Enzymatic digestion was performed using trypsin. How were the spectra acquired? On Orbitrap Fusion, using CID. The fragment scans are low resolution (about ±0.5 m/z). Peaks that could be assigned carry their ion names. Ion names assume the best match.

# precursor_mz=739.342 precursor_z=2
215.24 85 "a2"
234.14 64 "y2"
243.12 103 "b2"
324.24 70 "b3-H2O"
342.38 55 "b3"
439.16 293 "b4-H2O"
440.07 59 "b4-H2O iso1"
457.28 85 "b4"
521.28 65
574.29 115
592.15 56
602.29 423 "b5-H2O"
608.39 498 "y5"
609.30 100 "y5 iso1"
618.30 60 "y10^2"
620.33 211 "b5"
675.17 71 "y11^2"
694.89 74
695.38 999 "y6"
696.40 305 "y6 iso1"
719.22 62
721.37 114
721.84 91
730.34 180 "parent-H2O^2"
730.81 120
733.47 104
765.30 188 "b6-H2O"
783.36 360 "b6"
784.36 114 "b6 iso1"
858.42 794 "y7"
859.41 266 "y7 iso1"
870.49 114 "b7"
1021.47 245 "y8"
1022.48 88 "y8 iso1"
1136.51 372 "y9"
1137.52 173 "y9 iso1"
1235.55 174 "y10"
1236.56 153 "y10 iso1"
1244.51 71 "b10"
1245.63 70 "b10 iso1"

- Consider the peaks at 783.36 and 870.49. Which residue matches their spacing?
  Gap of 87.13 observed, consistent with residue mass 87.03 for serine (S).

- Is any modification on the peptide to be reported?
  No, none.

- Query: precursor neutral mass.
  First m/z − 1.00728, then × 2: 1476.669 Da.

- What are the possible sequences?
  1. EIVDYYSPNYSK (99%)

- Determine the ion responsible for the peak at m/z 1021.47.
  m/z 1021.47 is identified as y8, representing the last 8 residues (YYSPNYSK), charge 1+.

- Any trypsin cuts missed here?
  No site was missed.

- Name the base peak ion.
  m/z 695.38 is y6: the last 6 residues (SPNYSK), charge 1+.

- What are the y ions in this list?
  y2, y5, y6, y7, y8, y9, y10 and y11.